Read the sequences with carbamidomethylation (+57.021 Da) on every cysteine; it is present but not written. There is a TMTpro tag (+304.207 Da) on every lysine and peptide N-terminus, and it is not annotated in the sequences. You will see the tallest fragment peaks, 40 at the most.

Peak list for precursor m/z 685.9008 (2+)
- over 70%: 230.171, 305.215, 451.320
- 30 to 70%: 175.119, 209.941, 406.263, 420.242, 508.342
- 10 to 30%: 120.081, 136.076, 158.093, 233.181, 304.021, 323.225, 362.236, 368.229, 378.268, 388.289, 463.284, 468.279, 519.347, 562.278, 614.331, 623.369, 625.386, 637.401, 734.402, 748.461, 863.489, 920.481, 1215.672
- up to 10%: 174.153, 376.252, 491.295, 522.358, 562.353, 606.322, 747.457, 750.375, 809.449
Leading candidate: GTVGDWK
Est. probability: 0.95
Alternatives: none
Mods: only the fixed ones; Chemical formula: C50[13C]14H101N11[15N]4O17; Theoretical neutral mass: 1369.7851 Da; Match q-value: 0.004; Precursor neutral mass: 1369.787 Da
Fragment assignments:
ion	m/z
y1	451.320
cleaved tag	305.215
b5	734.402
y2	637.401
b2	463.284
b1	362.236
b6	920.481
b3	562.353
y4	809.449

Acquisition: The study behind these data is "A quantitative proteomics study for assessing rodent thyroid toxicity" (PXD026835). The sample derives from Rattus norvegicus. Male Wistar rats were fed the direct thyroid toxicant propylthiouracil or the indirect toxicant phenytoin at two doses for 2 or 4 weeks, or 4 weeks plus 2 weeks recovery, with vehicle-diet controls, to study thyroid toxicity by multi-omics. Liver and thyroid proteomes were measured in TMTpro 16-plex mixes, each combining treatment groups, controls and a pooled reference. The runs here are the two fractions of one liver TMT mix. The sample: strain: Wistar (RjHan:WI), male; material: liver; fraction: 1. Digestion protease: trypsin. Note that the data were acquired on Q Exactive HF with HCD fragmentation.